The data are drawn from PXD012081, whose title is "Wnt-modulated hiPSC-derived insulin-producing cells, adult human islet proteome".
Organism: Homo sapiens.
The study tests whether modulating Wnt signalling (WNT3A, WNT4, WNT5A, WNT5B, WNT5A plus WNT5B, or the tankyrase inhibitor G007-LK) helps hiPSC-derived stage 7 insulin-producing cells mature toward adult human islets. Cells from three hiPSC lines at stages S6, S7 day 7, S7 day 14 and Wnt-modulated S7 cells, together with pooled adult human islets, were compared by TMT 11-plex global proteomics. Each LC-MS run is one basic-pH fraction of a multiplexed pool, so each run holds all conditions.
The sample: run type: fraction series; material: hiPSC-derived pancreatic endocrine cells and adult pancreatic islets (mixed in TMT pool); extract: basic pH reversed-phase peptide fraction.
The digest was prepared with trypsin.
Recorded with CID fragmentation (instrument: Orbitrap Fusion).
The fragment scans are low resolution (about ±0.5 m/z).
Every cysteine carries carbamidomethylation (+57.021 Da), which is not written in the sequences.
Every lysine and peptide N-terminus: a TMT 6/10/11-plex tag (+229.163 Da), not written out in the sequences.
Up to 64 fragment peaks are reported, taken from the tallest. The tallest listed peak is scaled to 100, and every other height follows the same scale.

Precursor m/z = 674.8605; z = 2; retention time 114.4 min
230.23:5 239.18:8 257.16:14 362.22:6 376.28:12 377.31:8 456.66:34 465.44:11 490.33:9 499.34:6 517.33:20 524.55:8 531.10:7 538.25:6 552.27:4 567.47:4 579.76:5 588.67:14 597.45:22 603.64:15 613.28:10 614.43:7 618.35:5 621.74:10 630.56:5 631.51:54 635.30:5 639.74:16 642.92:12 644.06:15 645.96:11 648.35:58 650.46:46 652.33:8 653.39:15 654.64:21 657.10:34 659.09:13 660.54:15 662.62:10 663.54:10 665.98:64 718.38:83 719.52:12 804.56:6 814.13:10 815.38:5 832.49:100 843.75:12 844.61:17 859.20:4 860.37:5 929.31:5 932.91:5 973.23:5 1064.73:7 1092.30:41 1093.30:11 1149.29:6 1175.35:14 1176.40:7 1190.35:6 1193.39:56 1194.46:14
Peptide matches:
- FLLDNPYTH	very strong
Modified residues: only the fixed ones
Molecular formula: C61[13C]4H94N13[15N]O17
Theoretical neutral mass: 1347.7026 Da
Precursor error: +2.9 ppm
Matched intensity: 37%
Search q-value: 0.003
Precursor neutral mass: 1347.706 Da
Order taken from the database: F1-L2, P6-Y7, T8-H9
Assignments: [(239.18, "y2-H2O"), (257.16, "y2"), (490.33, "b2"), (499.34, "y4-H2O"), (517.33, "y4"), (603.64, "b3"), (613.28, "y5-H2O"), (631.51, "y5"), (665.98, "parent-H2O^2+"), (718.38, "b4"), (719.52, "b4 iso1"), (804.56, "a5"), (815.38, "b5-NH3"), (832.49, "b5")]